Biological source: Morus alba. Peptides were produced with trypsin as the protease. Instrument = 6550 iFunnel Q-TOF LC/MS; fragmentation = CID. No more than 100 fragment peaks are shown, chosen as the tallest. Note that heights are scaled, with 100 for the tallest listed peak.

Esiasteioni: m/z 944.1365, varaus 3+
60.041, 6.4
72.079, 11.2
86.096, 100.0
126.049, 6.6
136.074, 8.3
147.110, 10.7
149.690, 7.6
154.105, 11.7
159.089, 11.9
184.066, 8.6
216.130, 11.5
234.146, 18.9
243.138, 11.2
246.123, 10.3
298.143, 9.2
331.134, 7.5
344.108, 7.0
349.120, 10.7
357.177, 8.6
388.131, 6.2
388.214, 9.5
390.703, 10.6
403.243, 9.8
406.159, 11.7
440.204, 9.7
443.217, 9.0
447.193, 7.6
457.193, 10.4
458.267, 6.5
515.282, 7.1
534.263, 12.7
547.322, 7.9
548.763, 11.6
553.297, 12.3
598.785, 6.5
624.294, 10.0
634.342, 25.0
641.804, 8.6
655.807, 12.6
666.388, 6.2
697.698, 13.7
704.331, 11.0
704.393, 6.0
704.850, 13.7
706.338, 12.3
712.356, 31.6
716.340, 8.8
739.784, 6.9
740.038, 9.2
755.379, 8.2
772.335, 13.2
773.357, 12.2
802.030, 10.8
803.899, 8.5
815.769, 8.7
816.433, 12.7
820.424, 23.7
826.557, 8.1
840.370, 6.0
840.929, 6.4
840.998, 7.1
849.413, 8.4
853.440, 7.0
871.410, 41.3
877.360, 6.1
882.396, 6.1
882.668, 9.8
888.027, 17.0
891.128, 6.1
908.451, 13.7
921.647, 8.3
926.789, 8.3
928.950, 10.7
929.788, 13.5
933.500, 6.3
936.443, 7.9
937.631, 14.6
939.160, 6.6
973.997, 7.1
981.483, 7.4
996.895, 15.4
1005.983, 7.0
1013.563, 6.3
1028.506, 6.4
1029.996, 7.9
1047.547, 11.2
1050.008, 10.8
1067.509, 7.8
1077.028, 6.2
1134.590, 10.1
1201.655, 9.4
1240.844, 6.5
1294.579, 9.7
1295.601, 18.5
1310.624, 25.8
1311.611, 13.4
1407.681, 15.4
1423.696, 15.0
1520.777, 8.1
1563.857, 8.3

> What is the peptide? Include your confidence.
- DVYAHWVPVDQIIC[+57.0215]SNLWSAELSK: firm, 99%

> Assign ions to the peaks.
72.079: imm V, 86.096: imm L/I, 136.074: imm Y, 147.110: y1, 159.089: imm W, 216.130: y2-H2O, 234.146: y2, 357.177: int(DQI), 458.267: y4-H2O, 534.263: b9²⁺, 553.297: int(PVDQI), 634.342: y6, 655.807: b11²⁺, 712.356: b12²⁺, 772.335: b6, 820.424: y7, 871.410: b7, 933.500: y8, 1005.983: b17²⁺, 1047.547: y9, 1134.590: y10, 1310.624: b11, 1407.681: y12, 1423.696: b12, 1520.777: y13

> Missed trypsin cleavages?
Zero.

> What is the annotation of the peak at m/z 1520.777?
m/z 1520.777 = y13; the last 13 residues (IICSNLWSAELSK), charge 1+.